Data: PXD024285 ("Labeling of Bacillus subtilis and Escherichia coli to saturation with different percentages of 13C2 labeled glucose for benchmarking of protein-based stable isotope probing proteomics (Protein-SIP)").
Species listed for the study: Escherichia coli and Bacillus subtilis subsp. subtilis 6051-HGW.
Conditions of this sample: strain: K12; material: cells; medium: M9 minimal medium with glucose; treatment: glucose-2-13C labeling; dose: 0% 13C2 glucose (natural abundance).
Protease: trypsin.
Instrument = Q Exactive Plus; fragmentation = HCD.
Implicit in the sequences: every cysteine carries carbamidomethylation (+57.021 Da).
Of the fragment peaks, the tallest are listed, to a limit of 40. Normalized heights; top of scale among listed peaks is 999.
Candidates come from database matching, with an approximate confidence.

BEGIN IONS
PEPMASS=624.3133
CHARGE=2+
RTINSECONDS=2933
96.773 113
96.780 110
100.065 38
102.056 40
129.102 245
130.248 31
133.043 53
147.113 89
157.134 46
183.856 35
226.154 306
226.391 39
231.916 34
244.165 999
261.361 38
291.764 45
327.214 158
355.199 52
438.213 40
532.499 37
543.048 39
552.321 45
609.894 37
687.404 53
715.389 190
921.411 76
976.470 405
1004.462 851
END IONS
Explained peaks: 147.113 y1; 244.165 y2; 921.411 y8; 327.214 b3; 552.321 b6; 715.389 b7; 438.213 b8 2+; 1004.462 b9; 129.102 y1-H2O; 226.154 y2-H2O; 355.199 y3-H2O; 976.470 a9; 102.056 imm. E; 133.043 imm. C(cam)
Top hit: GIRPGAYCEPK [99%]
Mods: only the fixed ones
Molecular formula: C54H86N16O16S
Calculated monoisotopic mass: 1246.6128 Da
Intensity explained: 84%
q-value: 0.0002
Protein: Aconitate hydratase B (acnB, P36683)
Residues: 397-407